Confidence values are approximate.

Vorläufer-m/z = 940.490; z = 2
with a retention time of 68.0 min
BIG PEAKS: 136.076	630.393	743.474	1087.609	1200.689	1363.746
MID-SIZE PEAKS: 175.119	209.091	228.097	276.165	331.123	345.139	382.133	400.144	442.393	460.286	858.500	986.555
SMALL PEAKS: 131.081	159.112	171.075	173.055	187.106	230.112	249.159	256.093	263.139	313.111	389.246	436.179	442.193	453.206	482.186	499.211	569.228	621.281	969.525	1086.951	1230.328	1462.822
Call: GDGTSVYITQDIGLAITR (high)
PTMs: none; Share of listed intensity explained: 87%; Cleavages seen: 14 of 17; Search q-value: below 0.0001; Protein: Arginine--tRNA ligase (argS, A0AA87TEW0); Neutral mass: 1878.965 Da; Residues the ladder does not order: G1-D2, G3-T4, G13-L14
Assignments: [(175.119, "y1"), (276.165, "y2"), (389.246, "y3"), (460.286, "y4"), (630.393, "y6"), (743.474, "y7"), (858.500, "y8"), (986.555, "y9"), (1087.609, "y10"), (1200.689, "y11"), (1363.746, "y12"), (1462.822, "y13"), (173.055, "b2"), (331.123, "b4"), (969.525, "y9-NH3"), (313.111, "b4-H2O"), (400.144, "b5-H2O"), (499.211, "b6-H2O"), (159.112, "int. SV-CO"), (187.106, "int. SV"), (230.112, "int. TQ"), (263.139, "int. VY"), (345.139, "int. TQD"), (136.076, "immonium Y")]

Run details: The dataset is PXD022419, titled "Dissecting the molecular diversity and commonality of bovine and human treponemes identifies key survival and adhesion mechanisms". Protein digestion was performed with trypsin. Recorded on Q Exactive.